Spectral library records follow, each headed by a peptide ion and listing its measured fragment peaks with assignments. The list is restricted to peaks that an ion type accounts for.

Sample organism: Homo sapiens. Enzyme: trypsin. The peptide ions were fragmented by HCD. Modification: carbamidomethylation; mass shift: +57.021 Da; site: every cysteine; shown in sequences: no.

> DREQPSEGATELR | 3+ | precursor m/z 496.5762
101.07 11 Imm-Q
102.06 24 Imm-E
175.12 20 y1
265.12 10 b4^2
288.20 21 y2
348.16 13 b6-18^2
417.25 15 y3
518.30 35 y4
529.24 100 b4
589.33 18 y5
628.34 8 y6-18
646.35 72 y6
695.31 11 b6-18
757.38 9 y7-18
775.40 38 y7
842.37 8 b7
862.42 17 y8
899.39 12 b8
Confidence in the match: 0.99